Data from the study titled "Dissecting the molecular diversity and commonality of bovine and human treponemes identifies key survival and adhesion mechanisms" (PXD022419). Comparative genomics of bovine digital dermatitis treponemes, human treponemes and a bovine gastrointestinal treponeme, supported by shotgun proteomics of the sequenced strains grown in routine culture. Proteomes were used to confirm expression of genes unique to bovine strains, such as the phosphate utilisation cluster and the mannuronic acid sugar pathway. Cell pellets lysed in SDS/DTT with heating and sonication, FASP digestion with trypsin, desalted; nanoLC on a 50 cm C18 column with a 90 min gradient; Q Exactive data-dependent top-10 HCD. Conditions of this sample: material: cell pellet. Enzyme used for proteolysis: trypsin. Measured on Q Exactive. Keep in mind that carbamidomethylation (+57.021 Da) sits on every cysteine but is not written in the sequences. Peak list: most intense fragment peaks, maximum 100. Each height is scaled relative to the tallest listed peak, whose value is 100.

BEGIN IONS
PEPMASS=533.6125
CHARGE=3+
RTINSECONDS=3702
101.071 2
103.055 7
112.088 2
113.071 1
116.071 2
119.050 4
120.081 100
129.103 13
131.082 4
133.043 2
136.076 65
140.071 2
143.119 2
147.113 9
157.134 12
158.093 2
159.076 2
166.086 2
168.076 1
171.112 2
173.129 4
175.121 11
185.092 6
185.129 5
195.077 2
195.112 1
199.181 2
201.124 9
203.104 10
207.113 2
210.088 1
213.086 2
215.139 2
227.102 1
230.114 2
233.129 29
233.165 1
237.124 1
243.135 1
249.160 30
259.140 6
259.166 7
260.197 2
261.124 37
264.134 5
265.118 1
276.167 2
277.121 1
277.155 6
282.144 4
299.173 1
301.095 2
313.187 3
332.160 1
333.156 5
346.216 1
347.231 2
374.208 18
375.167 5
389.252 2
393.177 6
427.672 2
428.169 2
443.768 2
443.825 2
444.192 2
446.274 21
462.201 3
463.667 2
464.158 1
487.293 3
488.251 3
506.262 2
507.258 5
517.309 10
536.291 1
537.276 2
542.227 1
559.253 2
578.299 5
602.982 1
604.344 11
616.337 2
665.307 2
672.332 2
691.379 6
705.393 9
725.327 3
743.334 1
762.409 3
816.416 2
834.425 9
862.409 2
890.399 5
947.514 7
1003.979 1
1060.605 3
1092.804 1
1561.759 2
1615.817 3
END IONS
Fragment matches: 101.071 is a1; 120.081 is imm. F; 129.103 is y1-H2O; 133.043 is imm. C(cam); 136.076 is imm. Y; 147.113 is y1; 213.086 is b2-NH3; 230.114 is b2; 260.197 is y2; 332.160 is PSF internal; 347.231 is y3; 375.167 is b3-H2O; 393.177 is b3; 488.251 is b4-H2O; 506.262 is b4; 507.258 is y4; 578.299 is y5; 672.332 is b6-H2O; 691.379 is y6; 762.409 is y7
Candidate: QTYIPSFALACSIK, probability 99%
Modifications: only the fixed ones
Elemental formula: C73H115N17O21S
Monoisotopic mass: 1597.8174 Da
Error: -1.1 ppm
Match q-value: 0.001
Measured neutral mass: 1597.816 Da
Residues the ladder does not order: Q1-T2, P5-F7
Probably mixed in: YIPYIIETSAGLTR (3+, m/z 532.96): 175.121 is y1; 276.167 is y2; 277.155 is b2; 374.208 is b3; 389.252 is y3; 446.274 is y4; 517.309 is y5; 604.344 is y6; 705.393 is y7; 947.514 is y9; 1060.605 is y10